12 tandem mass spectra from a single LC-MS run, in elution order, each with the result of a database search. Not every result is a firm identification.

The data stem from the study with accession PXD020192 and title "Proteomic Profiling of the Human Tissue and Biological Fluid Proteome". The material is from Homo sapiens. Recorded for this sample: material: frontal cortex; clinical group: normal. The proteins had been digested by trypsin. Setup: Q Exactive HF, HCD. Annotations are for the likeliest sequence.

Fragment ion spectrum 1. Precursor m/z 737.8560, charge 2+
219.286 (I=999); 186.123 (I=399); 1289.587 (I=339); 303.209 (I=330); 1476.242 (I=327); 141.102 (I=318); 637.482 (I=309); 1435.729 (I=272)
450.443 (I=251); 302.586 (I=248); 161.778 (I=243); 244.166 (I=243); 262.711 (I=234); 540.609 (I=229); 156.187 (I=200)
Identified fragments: 186.123: b2+, 244.166: y2+
Rank 1: GKDEYFKNM[+15.9949]TPK as its M+1 isotope
Match confidence: 0.50
Runners-up: GKDEYFKN[+0.9840]M[+15.9949]TPK (confidence 0.05)
Deamidation and a 13C precursor both add about 1 Da.

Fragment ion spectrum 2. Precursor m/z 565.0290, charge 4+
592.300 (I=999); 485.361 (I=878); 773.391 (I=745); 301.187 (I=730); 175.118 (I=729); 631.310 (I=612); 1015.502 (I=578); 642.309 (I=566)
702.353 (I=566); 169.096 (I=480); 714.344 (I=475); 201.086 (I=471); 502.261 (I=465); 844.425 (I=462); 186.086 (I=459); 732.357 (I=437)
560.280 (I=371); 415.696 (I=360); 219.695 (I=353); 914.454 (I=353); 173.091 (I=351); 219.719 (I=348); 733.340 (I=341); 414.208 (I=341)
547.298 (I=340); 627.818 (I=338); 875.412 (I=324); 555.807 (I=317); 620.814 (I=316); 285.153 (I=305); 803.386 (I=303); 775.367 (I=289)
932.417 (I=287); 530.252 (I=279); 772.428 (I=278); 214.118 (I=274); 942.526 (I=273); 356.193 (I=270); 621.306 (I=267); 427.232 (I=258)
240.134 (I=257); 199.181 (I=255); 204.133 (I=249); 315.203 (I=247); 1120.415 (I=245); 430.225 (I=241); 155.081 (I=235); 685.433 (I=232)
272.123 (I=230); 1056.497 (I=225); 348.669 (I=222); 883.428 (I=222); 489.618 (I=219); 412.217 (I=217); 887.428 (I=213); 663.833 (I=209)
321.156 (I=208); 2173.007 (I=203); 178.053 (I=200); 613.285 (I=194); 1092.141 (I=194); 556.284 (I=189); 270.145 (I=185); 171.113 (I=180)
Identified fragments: 592.300: y12++, 301.187: y3+, 631.310: b6+, 1015.502: y10+, 642.309: y6+, 714.344: b7-H2O+, 502.261: a5+, 732.357: b7+, 914.454: y9+, 627.818: y13++, 803.386: b8+, 932.417: b9+, 530.252: b5+, 240.134: int AAP, 204.133: y2+, 430.225: y4+, 272.123: int AEA, 1056.497: b11-H2O+, 412.217: y4-H2O+, 613.285: b6-H2O+, 270.145: int PAT
Rank 1: [+57.0215]-KGEGTTTAEAAPATGSKPDEPGK
Match confidence: 0.70

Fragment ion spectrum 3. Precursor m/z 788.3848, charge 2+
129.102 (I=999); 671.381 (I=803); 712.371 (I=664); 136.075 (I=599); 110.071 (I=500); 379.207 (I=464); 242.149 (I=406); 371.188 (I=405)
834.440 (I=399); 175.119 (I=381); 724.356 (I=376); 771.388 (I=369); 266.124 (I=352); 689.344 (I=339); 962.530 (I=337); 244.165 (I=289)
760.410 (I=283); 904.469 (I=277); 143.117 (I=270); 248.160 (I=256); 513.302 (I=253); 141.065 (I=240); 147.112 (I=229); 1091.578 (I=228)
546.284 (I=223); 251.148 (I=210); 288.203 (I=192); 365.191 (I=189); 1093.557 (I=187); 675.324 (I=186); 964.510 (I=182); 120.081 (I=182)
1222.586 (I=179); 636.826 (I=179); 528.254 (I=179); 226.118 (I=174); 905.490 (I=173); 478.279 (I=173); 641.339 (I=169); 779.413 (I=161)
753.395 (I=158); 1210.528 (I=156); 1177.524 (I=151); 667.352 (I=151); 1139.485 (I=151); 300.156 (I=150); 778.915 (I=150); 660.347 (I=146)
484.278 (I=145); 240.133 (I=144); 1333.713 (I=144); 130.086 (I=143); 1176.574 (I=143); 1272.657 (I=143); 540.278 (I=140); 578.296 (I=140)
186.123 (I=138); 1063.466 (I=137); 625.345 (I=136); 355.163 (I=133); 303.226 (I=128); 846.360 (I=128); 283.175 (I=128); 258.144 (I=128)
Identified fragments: 129.102: y1-H2O+, 136.075: imm. Y, 724.356: y13++, 147.112: y1+, 1093.557: y9+, 964.510: y8+, 1222.586: y10+, 226.118: b2+, 130.086: y1-NH3+, 846.360: b8+
Rank 1: [+57.0215]-APGAEEYAQQDVLK
Match confidence: 0.35

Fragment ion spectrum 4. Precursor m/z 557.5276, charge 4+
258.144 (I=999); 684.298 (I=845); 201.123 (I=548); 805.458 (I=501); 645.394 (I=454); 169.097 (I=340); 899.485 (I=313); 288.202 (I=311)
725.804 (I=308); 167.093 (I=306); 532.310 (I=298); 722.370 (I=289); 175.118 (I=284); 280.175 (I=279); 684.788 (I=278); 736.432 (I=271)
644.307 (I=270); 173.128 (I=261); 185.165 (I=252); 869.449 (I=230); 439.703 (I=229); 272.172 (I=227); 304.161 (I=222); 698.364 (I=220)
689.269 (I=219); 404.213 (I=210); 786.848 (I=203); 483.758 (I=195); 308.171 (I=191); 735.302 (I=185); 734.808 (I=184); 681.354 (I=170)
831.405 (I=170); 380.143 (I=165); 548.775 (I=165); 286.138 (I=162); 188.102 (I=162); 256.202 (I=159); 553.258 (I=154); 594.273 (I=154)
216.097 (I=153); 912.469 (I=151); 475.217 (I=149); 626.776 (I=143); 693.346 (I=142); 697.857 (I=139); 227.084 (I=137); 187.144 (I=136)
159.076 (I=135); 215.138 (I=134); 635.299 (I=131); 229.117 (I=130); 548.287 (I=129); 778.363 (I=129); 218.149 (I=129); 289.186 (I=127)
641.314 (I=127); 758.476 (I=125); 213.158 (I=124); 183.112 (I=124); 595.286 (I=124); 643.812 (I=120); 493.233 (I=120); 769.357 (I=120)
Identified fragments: 258.144: y5-NH3++, 201.123: y2-NH3+, 645.394: y6+, 532.310: y5+, 684.788: b13++, 404.213: y4+, 735.302: b14++, 553.258: precursor-NH3++++, 216.097: int GAS, 227.084: b2-H2O+, 218.149: y2+, 289.186: y3+, 758.476: y7+
Rank 1: M[+15.9949]PFPVN[-17.0265]HGASSEDTLLKDAAK
Match confidence: 0.30

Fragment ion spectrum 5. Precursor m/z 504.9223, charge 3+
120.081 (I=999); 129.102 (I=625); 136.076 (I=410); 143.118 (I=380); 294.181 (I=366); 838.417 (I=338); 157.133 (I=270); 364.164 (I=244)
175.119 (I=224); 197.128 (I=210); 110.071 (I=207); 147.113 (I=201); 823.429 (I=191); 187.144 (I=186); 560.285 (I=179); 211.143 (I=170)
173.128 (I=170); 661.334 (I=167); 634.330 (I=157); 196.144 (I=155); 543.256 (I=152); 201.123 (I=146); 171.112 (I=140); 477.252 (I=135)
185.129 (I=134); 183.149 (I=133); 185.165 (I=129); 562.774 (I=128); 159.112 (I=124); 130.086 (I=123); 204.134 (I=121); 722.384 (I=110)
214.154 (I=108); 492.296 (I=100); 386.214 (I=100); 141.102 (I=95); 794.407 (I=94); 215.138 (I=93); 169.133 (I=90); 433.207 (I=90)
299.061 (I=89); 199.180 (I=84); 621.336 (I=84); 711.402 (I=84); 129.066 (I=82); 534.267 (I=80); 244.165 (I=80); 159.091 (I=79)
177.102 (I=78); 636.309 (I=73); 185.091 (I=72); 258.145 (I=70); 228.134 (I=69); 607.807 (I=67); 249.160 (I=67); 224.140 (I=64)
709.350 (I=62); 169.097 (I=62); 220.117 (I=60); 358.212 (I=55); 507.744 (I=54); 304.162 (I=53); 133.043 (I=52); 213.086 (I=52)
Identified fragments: 120.081: imm. F, 129.102: y1-H2O+, 136.076: imm. Y, 364.164: y3+, 147.113: y1+, 560.285: y5+, 661.334: y6+, 543.256: b5-H2O+, 477.252: y4+, 562.774: y10++, 130.086: y1-NH3+, 204.134: y2+, 214.154: a2+, 386.214: y7-H2O++, 433.207: int IFGD, 534.267: y9++, 636.309: y11++, 224.140: b2-H2O+, 133.043: imm. C(cam)
Rank 1: QIFGDYKTT[-18.0106]IC[+57.0215]GK
Match confidence: 0.80
Runners-up: QIFGDYKT[-18.0106]TIC[+57.0215]GK (confidence 0.05)
Positional isomers that this scan does not fully resolve.
From protein: Myelin proteolipid protein (PLP1, P60201)

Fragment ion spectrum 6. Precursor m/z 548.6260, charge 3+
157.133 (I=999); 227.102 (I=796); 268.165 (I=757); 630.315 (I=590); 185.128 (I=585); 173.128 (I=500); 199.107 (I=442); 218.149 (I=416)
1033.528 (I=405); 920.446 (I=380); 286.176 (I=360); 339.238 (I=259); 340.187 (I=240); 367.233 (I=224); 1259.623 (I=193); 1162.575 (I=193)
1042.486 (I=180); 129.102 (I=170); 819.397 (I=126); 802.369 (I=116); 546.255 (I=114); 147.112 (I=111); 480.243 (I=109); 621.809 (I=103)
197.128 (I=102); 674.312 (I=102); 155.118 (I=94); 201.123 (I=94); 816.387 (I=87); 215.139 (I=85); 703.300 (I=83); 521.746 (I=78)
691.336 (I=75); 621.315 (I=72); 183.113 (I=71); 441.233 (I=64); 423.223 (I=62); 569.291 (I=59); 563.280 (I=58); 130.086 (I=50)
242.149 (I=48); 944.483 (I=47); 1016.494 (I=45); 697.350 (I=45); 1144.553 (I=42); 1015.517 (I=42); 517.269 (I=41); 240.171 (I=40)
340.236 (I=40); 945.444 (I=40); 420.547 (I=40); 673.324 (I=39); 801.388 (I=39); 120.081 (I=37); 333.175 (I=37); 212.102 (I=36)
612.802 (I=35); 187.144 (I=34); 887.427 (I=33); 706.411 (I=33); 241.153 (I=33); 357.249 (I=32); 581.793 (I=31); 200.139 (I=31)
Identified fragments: none
Rank 1: no peptide assigned

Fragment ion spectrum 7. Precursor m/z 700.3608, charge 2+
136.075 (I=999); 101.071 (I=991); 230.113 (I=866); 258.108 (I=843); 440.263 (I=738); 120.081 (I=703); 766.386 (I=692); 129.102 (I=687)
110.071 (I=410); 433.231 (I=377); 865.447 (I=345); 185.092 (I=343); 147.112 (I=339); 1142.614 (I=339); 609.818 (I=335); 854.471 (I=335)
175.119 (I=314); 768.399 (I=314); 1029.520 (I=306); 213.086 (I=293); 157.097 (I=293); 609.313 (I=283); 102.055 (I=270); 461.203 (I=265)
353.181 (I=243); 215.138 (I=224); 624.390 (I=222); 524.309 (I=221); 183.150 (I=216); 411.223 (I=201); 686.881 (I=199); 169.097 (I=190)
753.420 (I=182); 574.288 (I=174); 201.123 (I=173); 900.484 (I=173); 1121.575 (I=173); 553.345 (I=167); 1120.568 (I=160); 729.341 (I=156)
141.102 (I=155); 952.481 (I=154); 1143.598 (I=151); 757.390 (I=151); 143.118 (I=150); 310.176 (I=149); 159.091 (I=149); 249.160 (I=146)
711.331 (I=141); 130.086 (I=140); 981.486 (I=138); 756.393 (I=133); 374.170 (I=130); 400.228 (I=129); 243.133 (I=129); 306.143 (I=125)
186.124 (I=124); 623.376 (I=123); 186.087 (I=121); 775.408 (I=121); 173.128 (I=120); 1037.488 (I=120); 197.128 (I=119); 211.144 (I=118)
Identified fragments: 136.075: imm. Y, 101.071: a1+, 230.113: a2+, 258.108: b2+, 129.102: y1-H2O+, 147.112: y1+, 1142.614: y9+, 1029.520: y8+, 102.055: imm. E, 353.181: b3-H2O+, 524.309: y4+, 411.223: y3+, 900.484: y7+, 310.176: y2+, 130.086: y1-NH3+, 623.376: y5+
Rank 1: [+57.0215]-AEIENYVLTYK
Match confidence: 0.55
Runners-up: AE[+57.0215]IENYVLTYK (confidence 0.10)
Positional isomers that this scan does not fully resolve.

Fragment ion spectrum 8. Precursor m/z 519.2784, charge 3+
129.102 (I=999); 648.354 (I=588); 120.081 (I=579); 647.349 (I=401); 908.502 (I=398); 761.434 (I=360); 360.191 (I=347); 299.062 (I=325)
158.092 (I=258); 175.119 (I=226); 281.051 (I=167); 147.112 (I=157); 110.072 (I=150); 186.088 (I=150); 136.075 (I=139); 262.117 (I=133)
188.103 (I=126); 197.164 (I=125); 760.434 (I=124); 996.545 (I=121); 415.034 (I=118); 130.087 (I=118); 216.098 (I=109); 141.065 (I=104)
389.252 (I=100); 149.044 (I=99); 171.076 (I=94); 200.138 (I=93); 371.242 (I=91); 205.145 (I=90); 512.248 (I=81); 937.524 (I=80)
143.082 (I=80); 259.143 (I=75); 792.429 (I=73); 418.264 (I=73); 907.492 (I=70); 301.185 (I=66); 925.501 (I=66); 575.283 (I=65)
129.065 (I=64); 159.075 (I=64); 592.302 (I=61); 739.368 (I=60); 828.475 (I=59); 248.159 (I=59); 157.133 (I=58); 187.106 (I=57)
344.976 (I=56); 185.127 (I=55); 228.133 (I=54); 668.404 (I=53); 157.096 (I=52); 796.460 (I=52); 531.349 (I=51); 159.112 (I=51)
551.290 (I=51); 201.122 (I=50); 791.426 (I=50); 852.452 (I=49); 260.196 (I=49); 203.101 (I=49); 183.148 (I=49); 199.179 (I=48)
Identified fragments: 129.102: y1-H2O+, 120.081: imm. F, 158.092: a2+, 147.112: y1+, 110.072: imm. H, 186.088: b2+, 996.545: y9+, 130.087: y1-NH3+, 418.264: y4+, 907.492: y8-H2O+, 925.501: y8+, 248.159: y2+, 668.404: y6+, 796.460: y7+, 531.349: y5+, 201.122: y4-NH3++
Rank 1: NAFNLAEQHLGLTK
Match confidence: 0.99
Calculated monoisotopic mass: 1554.8154 Da
Error: -1.3 ppm
Bond coverage: 9 of 13
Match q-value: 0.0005
From protein: Spectrin beta chain, non-erythrocytic 1 (SPTBN1, Q01082)

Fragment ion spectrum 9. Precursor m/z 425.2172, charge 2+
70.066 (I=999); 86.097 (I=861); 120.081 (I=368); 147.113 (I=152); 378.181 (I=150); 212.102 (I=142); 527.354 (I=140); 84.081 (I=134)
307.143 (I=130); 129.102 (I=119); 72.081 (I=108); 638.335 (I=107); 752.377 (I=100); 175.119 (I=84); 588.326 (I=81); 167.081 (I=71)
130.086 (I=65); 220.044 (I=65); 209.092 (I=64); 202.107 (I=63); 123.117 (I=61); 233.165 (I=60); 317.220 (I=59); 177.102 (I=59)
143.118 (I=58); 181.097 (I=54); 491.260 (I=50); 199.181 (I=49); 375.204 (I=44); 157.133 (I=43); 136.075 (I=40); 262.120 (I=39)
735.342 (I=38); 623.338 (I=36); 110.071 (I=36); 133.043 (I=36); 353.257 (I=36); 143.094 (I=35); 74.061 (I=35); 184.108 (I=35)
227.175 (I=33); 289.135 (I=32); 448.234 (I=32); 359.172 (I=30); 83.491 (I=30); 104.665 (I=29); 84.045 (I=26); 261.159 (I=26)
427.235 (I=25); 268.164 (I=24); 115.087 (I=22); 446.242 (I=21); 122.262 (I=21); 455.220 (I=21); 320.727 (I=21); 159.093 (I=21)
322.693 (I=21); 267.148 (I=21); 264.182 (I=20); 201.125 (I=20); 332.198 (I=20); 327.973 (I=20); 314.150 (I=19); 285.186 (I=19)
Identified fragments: 70.066: imm. P, 86.097: imm. L/I, 120.081: imm. F, 147.113: y1+, 378.181: y3+, 212.102: b2+, 84.081: imm. K-NH3, 307.143: y2+, 129.102: y1-H2O+, 638.335: y5+, 752.377: y6+, 130.086: y1-NH3+, 233.165: int FL-CO, 491.260: y4+, 375.204: int NFL, 262.120: int NF, 735.342: y6-NH3+, 133.043: imm. C(cam), 184.108: a2+, 289.135: y2-H2O+, 359.172: b3+, 261.159: int FL, 446.242: int NFLA, 332.198: int FLA
Rank 1: PNFLAC[+57.0215]K
Match confidence: 0.99
Calculated monoisotopic mass: 848.4215 Da
Error: -1.9 ppm
Bond coverage: 6 of 6
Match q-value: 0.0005
From protein: NADH dehydrogenase [ubiquinone] 1 beta subcomplex subunit 7 (NDUFB7, P17568)

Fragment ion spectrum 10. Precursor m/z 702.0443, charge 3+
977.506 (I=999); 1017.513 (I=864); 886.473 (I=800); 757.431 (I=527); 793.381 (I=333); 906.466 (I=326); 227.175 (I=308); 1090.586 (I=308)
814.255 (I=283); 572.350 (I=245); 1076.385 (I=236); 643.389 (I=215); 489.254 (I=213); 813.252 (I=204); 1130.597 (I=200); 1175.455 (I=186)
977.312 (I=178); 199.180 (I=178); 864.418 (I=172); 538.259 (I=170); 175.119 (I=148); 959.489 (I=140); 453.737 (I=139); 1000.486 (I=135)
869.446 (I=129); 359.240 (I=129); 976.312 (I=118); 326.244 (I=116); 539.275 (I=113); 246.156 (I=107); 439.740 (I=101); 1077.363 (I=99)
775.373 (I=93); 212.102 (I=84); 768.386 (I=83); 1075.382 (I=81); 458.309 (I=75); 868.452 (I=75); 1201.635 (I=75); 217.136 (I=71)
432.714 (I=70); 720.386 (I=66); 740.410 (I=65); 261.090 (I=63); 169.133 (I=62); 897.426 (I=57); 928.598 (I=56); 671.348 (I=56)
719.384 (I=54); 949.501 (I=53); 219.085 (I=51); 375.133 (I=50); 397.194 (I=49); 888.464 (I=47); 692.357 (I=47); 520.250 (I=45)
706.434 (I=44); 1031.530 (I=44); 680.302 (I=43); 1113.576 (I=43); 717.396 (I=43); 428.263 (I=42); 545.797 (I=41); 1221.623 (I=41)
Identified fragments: 1017.513: y8+, 1130.597: y9+, 175.119: y1+, 1000.486: y8-NH3+, 326.244: b3+, 888.464: y7+, 692.357: b12-H2O++, 1113.576: y9-NH3+
Rank 1: LVLEYQARLEEGEERLR as its M+1 isotope
Match confidence: 0.65

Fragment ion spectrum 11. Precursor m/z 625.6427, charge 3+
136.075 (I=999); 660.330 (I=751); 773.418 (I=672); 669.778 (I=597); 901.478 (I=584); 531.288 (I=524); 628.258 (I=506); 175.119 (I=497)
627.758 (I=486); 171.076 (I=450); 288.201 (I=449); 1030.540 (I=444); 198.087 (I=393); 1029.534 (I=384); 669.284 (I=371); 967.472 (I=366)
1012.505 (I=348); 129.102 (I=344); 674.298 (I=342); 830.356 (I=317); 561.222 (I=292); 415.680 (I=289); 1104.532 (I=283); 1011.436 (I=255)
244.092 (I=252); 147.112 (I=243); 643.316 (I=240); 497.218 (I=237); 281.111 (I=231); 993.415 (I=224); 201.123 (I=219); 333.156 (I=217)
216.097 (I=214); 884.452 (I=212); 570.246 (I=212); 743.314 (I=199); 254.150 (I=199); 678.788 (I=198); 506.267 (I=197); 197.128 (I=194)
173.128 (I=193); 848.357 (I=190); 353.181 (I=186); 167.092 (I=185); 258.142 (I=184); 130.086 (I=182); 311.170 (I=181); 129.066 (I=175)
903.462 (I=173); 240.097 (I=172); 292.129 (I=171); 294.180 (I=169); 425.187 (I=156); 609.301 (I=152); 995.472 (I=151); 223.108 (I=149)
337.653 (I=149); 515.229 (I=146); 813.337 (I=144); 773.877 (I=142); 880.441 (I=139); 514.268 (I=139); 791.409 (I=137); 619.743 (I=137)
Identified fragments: 198.087: b2-H2O+, 967.472: y8+, 129.102: y1-H2O+, 1104.532: y9+, 147.112: y1+, 216.097: b2+, 258.142: y2-NH3+, 130.086: y1-NH3+, 311.170: b3-H2O+, 129.066: b1+, 995.472: b9+, 773.877: y13++, 880.441: y7+
Rank 1: [+57.0215]-ASIVDDIHSTFDELQK
Match confidence: 0.85
Calculated monoisotopic mass: 1873.9058 Da
Error: +0.3 ppm
Bond coverage: 7 of 15
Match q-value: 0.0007
From protein: Tripartite motif-containing protein 2 (TRIM2, Q9C040)

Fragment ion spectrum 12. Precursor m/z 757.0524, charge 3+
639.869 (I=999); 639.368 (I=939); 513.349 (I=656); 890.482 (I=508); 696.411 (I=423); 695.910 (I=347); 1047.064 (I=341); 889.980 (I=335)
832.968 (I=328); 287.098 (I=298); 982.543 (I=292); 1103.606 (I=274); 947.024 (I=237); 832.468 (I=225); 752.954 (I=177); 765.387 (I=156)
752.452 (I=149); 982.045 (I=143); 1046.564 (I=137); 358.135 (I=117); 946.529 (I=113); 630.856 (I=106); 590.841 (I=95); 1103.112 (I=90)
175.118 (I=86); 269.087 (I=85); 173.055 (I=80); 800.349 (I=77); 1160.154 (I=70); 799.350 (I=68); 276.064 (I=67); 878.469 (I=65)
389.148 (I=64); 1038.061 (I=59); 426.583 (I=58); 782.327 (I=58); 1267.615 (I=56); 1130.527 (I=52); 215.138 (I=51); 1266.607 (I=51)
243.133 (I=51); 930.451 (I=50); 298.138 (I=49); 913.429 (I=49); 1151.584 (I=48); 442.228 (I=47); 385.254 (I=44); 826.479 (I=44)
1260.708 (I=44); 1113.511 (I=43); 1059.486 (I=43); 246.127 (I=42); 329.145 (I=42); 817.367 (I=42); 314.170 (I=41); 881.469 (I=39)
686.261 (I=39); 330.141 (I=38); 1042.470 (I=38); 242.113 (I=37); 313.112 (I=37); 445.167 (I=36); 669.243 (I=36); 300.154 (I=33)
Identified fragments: 175.118: y1+, 1130.527: y8+, 442.228: b4+, 1113.511: y8-NH3+, 314.170: b3+
Rank 1: AELQELN[+0.9840]ARLYDYVC[+57.0215]RVR
Match confidence: 0.20
Runners-up: AELQELNARLYDYVC[+57.0215]RVR as its M+1 isotope (confidence 0.20)
Deamidation and a 13C precursor both add about 1 Da.